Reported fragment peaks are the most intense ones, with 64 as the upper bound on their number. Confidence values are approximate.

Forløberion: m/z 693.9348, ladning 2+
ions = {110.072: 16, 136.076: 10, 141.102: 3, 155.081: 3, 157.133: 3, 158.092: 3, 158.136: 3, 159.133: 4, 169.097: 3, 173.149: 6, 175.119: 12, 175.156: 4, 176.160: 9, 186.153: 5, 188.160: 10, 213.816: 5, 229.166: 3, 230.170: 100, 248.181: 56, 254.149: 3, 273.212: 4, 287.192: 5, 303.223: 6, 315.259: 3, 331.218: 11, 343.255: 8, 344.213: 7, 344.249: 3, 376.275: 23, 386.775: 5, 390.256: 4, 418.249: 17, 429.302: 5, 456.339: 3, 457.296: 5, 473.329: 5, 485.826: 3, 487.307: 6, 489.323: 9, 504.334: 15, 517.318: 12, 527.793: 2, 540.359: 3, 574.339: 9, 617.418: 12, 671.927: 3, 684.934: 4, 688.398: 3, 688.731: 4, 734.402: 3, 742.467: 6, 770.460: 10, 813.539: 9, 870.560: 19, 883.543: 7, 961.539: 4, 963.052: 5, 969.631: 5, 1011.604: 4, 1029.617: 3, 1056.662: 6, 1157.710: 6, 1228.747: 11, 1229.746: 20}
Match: (+229.16)-INELAIQK(+229.16) (prob. 0.99)
Modified residues: a TMT 6/10/11-plex tag on the N-terminus and a TMT 6/10/11-plex tag on K8
Theoretical neutral mass: 1385.8648 Da
Error: -7.0 ppm
Share of listed intensity explained: 36%
Bonds covered: 5 of 7
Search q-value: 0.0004
From protein: Phosphatidylinositol 4,5-bisphosphate 3-kinase catalytic subunit beta isoform (PIK3CB, F6X8V3)
Location: 223-230
Measured neutral mass: 1385.855 Da
Order not shown by the fragments: E3-A5
Fragment annotation: y(1) (376.275) | y(2) (504.334) | y(3) (617.418) | b(1) (343.255) | b(2) (457.296) | b(5) (770.460) | b(6) (883.543) | b(7) (1011.604) | y(2)-17 (487.307) | a(1) (315.259) | a(2) (429.302) | a(5) (742.467) | precursor-18^2+ (684.934) | whole tag (230.170)

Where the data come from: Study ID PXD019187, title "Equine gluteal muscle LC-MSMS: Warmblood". The sample originates from Equus caballus. The sample: strain: Warmblood; material: gluteus medius muscle; mixed groups: myofibrillar myopathy and control horses in one TMT10 set; extract: RIPA buffer protein extract, tryptic peptides. Cleavage enzyme: trypsin. These spectra were measured on Q Exactive HF.